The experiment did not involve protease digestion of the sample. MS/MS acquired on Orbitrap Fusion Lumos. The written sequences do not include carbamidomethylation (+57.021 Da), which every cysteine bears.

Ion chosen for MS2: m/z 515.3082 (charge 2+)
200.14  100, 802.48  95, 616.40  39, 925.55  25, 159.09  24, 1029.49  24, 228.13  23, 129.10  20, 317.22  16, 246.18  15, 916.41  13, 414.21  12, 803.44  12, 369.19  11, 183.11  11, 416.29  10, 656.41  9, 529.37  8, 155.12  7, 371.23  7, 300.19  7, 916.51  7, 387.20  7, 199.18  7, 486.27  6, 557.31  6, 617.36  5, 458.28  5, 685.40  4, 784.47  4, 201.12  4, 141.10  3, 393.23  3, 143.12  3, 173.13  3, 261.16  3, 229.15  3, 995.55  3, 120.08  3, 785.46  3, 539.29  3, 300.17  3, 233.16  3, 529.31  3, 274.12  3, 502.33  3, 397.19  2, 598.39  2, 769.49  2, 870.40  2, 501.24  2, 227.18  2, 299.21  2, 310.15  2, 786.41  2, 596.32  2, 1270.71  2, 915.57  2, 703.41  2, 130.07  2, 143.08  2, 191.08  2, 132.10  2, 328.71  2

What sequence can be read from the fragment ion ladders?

The precursor ion (m/z 515.3082, charge 2+) has a neutral mass of 1028.602 Da.

y series, C-terminal residue first, counted from water plus a proton (19.018):
y2 246.18: +227.16 = a gap consistent with K + V
y3 317.22: +71.04 = A
y4 416.29: +99.07 = V
y5 529.37: +113.08 = L/I
y6 616.40: +87.03 = S
y7 802.48: +186.08 = W
y8 915.57: +113.09 = L/I
Subtracting the last y ion from MH+: 114.04 = N

b series read N-terminus first; origin at a proton (1.007):
b2 228.13: +227.12 = a gap consistent with A + R, or L/I + N, or Q + V
b3 414.21: +186.08 = W
b4 501.24: +87.03 = S

That gives NLWSLVA[gap 227.16]; these steps do not settle the rest. L is written for L/I.

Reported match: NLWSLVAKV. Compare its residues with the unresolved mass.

- KV: calculated 227.163, observed 227.16
The peptide's calculated mass is 1028.602 Da.

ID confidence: 99%
Assignments:
200.14 a2
802.48 y7
616.40 y6
159.09 W immonium
228.13 b2
317.22 y3
246.18 y2
414.21 b3
369.19 LWS-H2O internal
183.11 SL-H2O internal
416.29 y4
529.37 y5
371.23 SLVA internal
300.19 y3-NH3
387.20 LWS internal
486.27 WSLV internal
784.47 y7-H2O
201.12 SL internal
393.23 y7-NH3++
173.13 SL-CO internal
229.15 y2-NH3
785.46 y7-NH3
300.17 LW internal
274.12 WS internal
397.19 b3-NH3
598.39 y6-H2O
501.24 b4
299.21 y3-H2O
596.32 b5-H2O
915.57 y8